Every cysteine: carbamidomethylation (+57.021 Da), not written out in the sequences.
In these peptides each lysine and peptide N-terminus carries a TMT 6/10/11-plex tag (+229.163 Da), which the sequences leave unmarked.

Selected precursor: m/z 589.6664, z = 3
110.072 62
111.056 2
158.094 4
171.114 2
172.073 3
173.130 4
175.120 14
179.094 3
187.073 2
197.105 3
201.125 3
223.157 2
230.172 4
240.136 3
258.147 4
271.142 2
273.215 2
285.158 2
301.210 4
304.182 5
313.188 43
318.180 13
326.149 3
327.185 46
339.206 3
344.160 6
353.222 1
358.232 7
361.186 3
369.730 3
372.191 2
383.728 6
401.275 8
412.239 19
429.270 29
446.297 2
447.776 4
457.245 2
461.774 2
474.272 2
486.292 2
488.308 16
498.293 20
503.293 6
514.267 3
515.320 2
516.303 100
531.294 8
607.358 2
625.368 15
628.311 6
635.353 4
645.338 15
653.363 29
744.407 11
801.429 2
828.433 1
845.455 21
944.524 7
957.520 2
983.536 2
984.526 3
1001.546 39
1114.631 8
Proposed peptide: AGASHIGVTVNGLGER (99%)
Molecular formula: C72[13C]4H128N23[15N]O24
Monoisotopic mass: 1765.9638 Da
Precursor error: +7.7 ppm
Share of listed intensity explained: 87%
Bonds covered: 14 of 15
Taxon: Desulfitobacterium hafniense
Order not shown by the fragments: G14-E15
Annotated peaks: 516.303 [b4] | 110.072 [imm H] | 327.185 [b5^2] | 1001.546 [y10] | 429.270 [b3] | 653.363 [b5] | 845.455 [y8] | 498.293 [b4-18] | 412.239 [b7^2] | 488.308 [a4] | 625.368 [a5] | 645.338 [y6] | 175.120 [y1] | 318.180 [b5-18^2] | 744.407 [y7] | 401.275 [a3] | 531.294 [y5] | 1114.631 [y11] | 944.524 [y9] | 358.232 [b2] | 344.160 [y3-17] | 383.728 [b6^2] | 503.293 [b9-18^2] | 628.311 [y6-17] | 230.172 [tag ion] | 635.353 [b5-18] | 173.130 [internal VT-28] | 301.210 [b1] | 158.094 [y1-17] | 258.147 [internal GVT] | 984.526 [y10-17] | 361.186 [y3] | 240.136 [internal GVT-18] | 514.267 [y5-17] | 172.073 [internal NG] | 201.125 [internal VT] | 187.073 [internal GE] | 461.774 [b8^2] | 285.158 [internal NGL] | 983.536 [y10-18] | 171.114 [internal IG] | 372.191 [internal TVNG] | 271.142 [internal VNG] | 273.215 [a1] | 474.272 [y4] | 457.245 [y4-17] | 828.433 [y8-17]

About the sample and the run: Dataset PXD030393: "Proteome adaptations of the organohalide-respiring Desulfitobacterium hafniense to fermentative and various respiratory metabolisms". The sample was prepared from Desulfitobacterium hafniense DCB-2. Recorded for this sample: strain: DCB-2; material: cells; extract: OFF-Gel peptide fraction; fraction: 09. enzyme=trypsin. The instrument was Orbitrap Fusion Lumos, and the fragmentation method was HCD.